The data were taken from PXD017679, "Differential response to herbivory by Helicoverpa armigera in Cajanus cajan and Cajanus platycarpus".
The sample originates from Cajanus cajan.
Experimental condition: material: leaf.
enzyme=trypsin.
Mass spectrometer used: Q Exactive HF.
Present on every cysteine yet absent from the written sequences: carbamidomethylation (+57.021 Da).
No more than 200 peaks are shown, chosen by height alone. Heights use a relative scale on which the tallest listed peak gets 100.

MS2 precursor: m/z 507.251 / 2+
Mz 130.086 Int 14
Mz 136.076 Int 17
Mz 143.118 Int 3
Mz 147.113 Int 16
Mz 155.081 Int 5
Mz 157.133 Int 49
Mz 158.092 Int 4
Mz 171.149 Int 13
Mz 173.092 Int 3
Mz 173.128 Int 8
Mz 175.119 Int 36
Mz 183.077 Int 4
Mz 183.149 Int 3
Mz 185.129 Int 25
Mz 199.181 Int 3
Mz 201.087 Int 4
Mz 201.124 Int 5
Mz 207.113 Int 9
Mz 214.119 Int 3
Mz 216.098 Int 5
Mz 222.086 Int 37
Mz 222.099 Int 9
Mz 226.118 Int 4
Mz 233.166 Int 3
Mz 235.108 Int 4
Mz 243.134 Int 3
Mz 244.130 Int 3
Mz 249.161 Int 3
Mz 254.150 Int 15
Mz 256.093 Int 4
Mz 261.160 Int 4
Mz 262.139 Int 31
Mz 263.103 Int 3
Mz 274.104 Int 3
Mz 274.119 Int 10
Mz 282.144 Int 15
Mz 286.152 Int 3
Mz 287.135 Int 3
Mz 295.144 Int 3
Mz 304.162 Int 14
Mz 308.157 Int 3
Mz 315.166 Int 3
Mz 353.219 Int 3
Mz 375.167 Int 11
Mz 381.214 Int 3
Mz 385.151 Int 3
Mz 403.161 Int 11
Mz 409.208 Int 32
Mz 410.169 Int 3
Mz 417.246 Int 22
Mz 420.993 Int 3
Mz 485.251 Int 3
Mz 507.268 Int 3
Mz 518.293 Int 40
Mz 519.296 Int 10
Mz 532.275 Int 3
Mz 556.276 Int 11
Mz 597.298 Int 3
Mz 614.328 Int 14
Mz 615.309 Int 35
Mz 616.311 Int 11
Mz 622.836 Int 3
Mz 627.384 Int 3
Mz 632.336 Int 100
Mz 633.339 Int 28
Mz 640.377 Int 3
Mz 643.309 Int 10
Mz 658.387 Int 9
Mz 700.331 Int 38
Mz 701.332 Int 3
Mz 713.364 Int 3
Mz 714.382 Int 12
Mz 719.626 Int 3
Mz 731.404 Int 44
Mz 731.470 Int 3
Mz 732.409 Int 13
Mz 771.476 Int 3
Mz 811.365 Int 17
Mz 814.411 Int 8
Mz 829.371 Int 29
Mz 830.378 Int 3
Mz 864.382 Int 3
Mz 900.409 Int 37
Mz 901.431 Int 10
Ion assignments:
- 130.09: y1-NH3
- 147.11: y1
- 157.13: a2
- 185.13: b2
- 244.13: y2-H2O
- 256.09: int EGS-H2O
- 262.14: y2
- 274.10: int EGS
- 409.21: y3
- 410.17: int FFD
- 556.28: y4
- 643.31: y5
- 700.33: y6
- 701.33: y6+i
- 811.37: y7-H2O
- 829.37: y7
- 830.38: y7+i
- 900.41: y8
Sequence: LAEGSFFDK [99%]
Theoretical neutral mass: 1012.4866 Da
Intensity explained: 32%
Protein match: Ubiquitin carboxyl-terminal hydrolase (KK1_001702, A0A151SKZ9)
Taxon: Cajanus cajan